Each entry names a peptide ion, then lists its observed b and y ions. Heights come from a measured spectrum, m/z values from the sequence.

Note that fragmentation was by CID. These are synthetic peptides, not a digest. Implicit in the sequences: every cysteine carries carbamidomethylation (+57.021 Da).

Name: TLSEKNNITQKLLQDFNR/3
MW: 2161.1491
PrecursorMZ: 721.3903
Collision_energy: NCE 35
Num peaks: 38
215.139 4 b2
289.162 1 y2
302.171 2 b3
340.162 2 y5++
431.214 2 b4
436.230 18 y3
453.246 2 y7++
501.267 2 b9++
517.293 9 y8++
551.257 18 y4
559.309 2 b5
565.296 4 b10++
581.322 7 y9++
629.344 6 b11++
631.846 21 y10++
673.352 7 b6
679.316 55 y5
685.886 29 b12++
688.388 18 y11++
742.428 18 b13++
745.410 15 y12++
787.394 3 b7
792.400 37 y6
802.431 2 y13++
806.457 11 b14++
863.970 16 b15++
866.479 31 y14++
900.479 11 b8
905.484 14 y7
931.000 14 y15++
937.505 3 b16++
974.516 100 y16++
994.526 4 b17++
1001.526 3 b9
1031.058 2 y17++
1033.579 4 y8
1129.585 5 b10
1257.680 1 b11

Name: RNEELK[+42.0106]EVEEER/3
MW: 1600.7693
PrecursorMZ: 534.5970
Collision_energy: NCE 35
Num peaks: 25
175.119 3 y1
281.627 2 y4++
304.162 7 y2
321.664 3 b5++
331.161 16 y5++
395.682 8 y6++
400.194 2 b3
406.717 66 b6++
433.204 21 y3
471.238 64 b7++
480.735 15 y7++
520.772 100 b8++
529.237 4 b4
562.247 66 y4
585.293 20 b9++
601.799 1 y9++
642.321 13 b5
649.815 13 b10++
661.315 33 y5
714.336 14 b11++
790.358 47 y6
812.426 12 b6
941.469 17 b7
960.463 3 y7
1040.537 2 b8

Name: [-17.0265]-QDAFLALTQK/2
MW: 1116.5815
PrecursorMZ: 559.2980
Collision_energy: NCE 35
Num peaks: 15
227.066 1 b2
275.171 6 y2
298.103 1 b3
376.219 57 y3
410.750 6 y7++
445.172 100 b4
446.269 29 y8++
489.303 80 y4
629.293 74 b6
673.424 46 y6
742.377 39 b7
820.493 4 y7
843.425 8 b8
891.530 2 y8
971.483 3 b9